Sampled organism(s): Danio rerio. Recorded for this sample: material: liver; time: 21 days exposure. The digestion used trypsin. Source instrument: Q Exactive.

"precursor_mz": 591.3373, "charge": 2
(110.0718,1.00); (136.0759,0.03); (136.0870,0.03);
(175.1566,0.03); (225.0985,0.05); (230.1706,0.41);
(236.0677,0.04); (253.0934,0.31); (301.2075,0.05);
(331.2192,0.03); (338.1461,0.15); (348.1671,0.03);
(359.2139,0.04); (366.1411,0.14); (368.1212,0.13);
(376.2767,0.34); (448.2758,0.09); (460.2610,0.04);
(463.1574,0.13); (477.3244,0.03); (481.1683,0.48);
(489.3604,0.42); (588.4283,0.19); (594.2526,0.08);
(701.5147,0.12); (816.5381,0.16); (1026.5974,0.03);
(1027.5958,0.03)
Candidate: [Acetyl]-ADHDLVLK[TMT6plex] (confidence 0.99)
Mods: acetylation on the N-terminus and a TMT 6/10/11-plex tag on K8; Formula: C50[13C]4H89N12[15N]O16; Matched intensity: 89%; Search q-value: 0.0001; Measured neutral mass: 1180.660 Da; Order not fixed by the main ion series: A1-H3
Peak assignments:
Imm-H 110.07
b4 481.17
y2 489.36
intact tag 230.17
y1 376.28
int. DH 253.09
y3 588.43
y5 816.54
a3 338.15
b3 366.14
int. DHD 368.12
b4-H2O 463.16
y4 701.51
b5 594.25
int. DH-CO 225.10